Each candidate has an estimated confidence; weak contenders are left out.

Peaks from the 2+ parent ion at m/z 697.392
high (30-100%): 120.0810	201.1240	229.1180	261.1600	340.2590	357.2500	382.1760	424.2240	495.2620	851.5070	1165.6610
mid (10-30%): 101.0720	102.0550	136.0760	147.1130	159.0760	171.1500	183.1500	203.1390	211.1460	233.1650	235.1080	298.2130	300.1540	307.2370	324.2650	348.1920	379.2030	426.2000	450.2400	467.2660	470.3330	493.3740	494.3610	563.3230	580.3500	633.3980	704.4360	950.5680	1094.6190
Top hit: VEAGSVFAYLPIK (confident)
Elemental formula: C67H104N14O18
Calculated monoisotopic mass: 1392.7653 Da
Share of listed intensity explained: 66%
Bond coverage: 9 of 12
Source protein: Outer membrane protein assembly factor BamA (yaeT, A0AAW9D4Q0)
Location: 13-25
Species: Burkholderia thailandensis
Observed mass: 1392.769 Da
Interpreted peaks:
229.12 b2
201.12 a2
357.25 y3
495.26 int(FAYL)
851.51 y7
1165.66 y11
120.08 immonium F
382.18 int(FAY)
136.08 immonium Y
348.19 int(AYL)
704.44 y6
1094.62 y10
235.11 int(AY)
470.33 y4
147.11 y1
950.57 y8
102.06 immonium E
300.15 b3
183.15 int(LP-CO)
633.40 y5
426.20 b5-H2O
211.15 int(LP)

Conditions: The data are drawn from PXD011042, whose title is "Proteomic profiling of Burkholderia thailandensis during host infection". The study covers Homo sapiens and Burkholderia thailandensis. For digestion, trypsin was used. Spectrometer: Q Exactive.